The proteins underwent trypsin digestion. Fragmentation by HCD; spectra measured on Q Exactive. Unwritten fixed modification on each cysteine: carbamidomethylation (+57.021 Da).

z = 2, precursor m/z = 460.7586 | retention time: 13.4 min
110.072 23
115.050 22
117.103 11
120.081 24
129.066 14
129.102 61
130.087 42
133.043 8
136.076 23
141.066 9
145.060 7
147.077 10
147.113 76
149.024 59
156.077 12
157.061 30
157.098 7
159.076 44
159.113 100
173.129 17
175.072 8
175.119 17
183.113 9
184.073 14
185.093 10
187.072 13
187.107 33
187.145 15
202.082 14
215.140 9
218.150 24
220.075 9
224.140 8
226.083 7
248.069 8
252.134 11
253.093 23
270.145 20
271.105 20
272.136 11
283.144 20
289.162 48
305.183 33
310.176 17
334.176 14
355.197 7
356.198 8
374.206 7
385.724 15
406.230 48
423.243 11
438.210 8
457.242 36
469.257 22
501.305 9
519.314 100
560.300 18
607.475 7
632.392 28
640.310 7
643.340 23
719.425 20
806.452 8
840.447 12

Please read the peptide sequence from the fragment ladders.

With m/z 460.7586 and charge 2+, the precursor has a neutral mass of 919.503 Da.

The y ladder begins at 19.018 (water plus a proton) and is read from the C-terminus:
y1 147.113: +128.095 = K
y2 218.150: +71.037 = A
y3 305.183: +87.033 = S
y4 406.230: +101.047 = T
y5 519.314: +113.084 = L/I
y6 632.392: +113.078 = L/I
y7 719.425: +87.033 = S
y8 806.452: +87.027 = S
Intact peptide (MH+) less the final y ion: 114.06 = a gap consistent with N, or G + G

b series, N-terminal end first, starting from the mass of a proton (1.007):
b(n) 115.050: +114.043 = a gap consistent with N, or G + G
b(n) 202.082: +87.032 = S

So far the sequence reads [114.043 Da]SSLLTSAK, with masses in place of the unread parts. I and L are not distinguished.

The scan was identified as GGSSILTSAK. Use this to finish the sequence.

GG weighs 114.043, for the gap of 114.043.
Calculated mass 919.497 Da; observed 919.503 Da.

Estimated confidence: 90%
Peak identities: 115.050: b(2) | 129.102: y(1)-18 | 130.087: y(1)-17 | 147.113: y(1) | 184.073: b(3)-18 | 202.082: b(3) | 218.150: y(2) | 271.105: b(4)-18 | 305.183: y(3) | 406.230: y(4) | 423.243: y(9)-18(2+) | 501.305: y(5)-18 | 519.314: y(5) | 632.392: y(6) | 719.425: y(7) | 806.452: y(8)